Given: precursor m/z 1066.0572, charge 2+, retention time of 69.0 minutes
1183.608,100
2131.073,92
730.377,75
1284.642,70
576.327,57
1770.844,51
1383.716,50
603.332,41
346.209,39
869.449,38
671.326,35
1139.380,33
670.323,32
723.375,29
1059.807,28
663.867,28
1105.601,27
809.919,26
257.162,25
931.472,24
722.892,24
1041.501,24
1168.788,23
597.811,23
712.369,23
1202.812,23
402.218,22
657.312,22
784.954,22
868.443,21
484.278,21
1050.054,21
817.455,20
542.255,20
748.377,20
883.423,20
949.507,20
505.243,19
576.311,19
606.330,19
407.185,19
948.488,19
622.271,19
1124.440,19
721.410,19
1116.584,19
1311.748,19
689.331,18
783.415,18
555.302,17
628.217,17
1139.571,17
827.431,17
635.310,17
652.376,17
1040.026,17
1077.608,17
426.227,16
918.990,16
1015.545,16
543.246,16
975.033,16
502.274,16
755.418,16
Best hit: EFIGSTIVTSDIFFDIAQK (prob. 90%)
Modified residues: none
Elemental formula: C99H151N21O31
Monoisotopic mass: 2130.0885 Da
Explained intensity: 26%
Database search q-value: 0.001
Neutral mass: 2130.100 Da
Peak assignments: [(346.209, "y3"), (868.443, "y7"), (1183.608, "y10"), (1284.642, "y11"), (1383.716, "y12"), (635.310, "b6"), (748.377, "b7"), (948.488, "b9"), (257.162, "y2-H2O"), (918.990, "y17-H2O^2"), (730.377, "b7-H2O")]

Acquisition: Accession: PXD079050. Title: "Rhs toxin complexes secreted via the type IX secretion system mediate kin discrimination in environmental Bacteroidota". The sample was obtained from Chryseobacterium nematophagum. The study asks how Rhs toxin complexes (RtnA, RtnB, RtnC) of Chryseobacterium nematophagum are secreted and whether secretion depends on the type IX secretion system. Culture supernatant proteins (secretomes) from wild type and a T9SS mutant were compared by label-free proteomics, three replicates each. Proteolytic enzyme: trypsin. MS instrument: timsTOF HT.